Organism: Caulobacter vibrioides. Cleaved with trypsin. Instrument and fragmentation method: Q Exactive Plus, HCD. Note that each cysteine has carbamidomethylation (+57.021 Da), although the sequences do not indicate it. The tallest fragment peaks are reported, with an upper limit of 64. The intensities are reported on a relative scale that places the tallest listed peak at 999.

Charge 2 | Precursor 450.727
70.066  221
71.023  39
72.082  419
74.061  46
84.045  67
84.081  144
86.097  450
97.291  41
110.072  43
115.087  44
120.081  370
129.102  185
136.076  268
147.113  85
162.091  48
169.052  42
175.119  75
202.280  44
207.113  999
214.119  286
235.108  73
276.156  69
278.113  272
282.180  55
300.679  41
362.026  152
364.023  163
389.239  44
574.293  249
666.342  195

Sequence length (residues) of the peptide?
7 residues in total.

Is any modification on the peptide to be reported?
No modification to report.

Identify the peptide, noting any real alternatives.
SFYNIEK
Conf.: secure, 98%

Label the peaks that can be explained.
m/z 147.113: y1
m/z 276.156: y2
m/z 389.239: y3
m/z 666.342: y5
m/z 235.108: b2
m/z 129.102: y1-H2O
m/z 207.113: a2
m/z 278.113: int YN
m/z 84.045: imm E-H2O
m/z 84.081: imm K-NH3
m/z 86.097: imm L/I
m/z 120.081: imm F
m/z 136.076: imm Y

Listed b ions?
b2.

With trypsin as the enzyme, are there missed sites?
The peptide contains none.

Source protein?
Ribosomal silencing factor RsfS (rsfS, A0A0H3CCI2), residues 124 to 130.

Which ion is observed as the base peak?
The ion a2 gives the peak at m/z 207.113; it corresponds to the first 2 residues (SF), charge 1+, minus CO.